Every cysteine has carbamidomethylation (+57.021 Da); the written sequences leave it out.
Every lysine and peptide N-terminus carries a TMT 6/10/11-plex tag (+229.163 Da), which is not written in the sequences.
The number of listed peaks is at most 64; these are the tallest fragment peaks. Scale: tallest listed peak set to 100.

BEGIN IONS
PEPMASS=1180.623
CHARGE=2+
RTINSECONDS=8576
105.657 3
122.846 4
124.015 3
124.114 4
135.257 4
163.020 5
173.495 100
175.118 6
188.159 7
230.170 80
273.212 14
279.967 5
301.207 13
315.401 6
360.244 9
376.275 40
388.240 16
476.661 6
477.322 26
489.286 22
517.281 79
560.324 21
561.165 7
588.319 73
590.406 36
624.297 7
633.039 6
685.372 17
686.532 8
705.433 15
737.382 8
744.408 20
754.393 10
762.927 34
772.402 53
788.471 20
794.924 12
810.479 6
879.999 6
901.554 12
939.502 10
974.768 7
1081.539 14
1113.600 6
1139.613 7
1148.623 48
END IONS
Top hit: ASEAPSPPDSLNIM[+15.9949]DITK
Conf.: 99%
Modifications: oxidation on M14; Formula: C96[13C]8H172N22[15N]2O35S; Share of listed intensity explained: 75%; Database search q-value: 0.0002; Neutral mass: 2359.231 Da
Assignments: y(1) at 376.275 | y(2) at 477.322 | y(3) at 590.406 | y(4) at 705.433 | y(12)++ at 794.924 | b(1) at 301.207 | b(2) at 388.240 | b(3) at 517.281 | b(4) at 588.319 | b(5) at 685.372 | b(6) at 772.402 | b(9) at 1081.539 | y(5)-CH4SO at 788.471 | y(6)-CH4SO at 901.554 | y(12)-CH4SO++ at 762.927 | b(6)-H2O at 754.393 | a(1) at 273.212 | a(2) at 360.244 | a(3) at 489.286 | a(4) at 560.324 | a(6) at 744.408 | prec-CH4SO++ at 1148.623 | internal-PPDSLN at 624.297 | whole tag at 230.170

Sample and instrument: The sample was taken from Sus scrofa domesticus. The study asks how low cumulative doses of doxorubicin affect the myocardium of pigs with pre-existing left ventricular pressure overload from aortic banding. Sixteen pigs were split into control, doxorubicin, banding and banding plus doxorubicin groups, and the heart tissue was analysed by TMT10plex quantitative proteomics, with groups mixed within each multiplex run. Experimental condition: strain: Large White; material: myocardial tissue. The digest was prepared with trypsin. Fragmentation was carried out by HCD, with Orbitrap Fusion as the instrument.